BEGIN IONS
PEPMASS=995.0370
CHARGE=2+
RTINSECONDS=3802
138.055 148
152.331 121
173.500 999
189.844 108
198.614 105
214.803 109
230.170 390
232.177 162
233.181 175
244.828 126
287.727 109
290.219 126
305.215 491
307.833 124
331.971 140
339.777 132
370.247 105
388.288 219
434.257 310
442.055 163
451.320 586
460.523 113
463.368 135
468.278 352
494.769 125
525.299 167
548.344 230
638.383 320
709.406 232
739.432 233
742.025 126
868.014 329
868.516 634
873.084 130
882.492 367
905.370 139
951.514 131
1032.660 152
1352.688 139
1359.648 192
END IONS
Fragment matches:
305.215,tag ion
451.320,y1
468.278,b1
525.299,b2
638.383,b3
709.406,y3
739.432,b4
951.514,b6
Likeliest peptide: (tmtpro)-YGLTPDTLDEEK(tmtpro), confident
Formula: C76[13C]14H143N15[15N]4O30; Monoisotopic mass: 1988.0599 Da; Intensity explained: 27%; Protein match: Teneurin-2 (Tenm2, Q9R1K2); Species: Rattus norvegicus; Observed mass: 1988.059 Da; Residues whose order the peaks leave open: P5-D6, T7-D9

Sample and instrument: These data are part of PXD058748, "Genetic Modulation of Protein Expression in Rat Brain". The sample under study is from Rattus norvegicus. Conditions of this sample: material: whole brain. The enzyme used for digestion was trypsin. Run on Orbitrap Fusion, fragmented with HCD.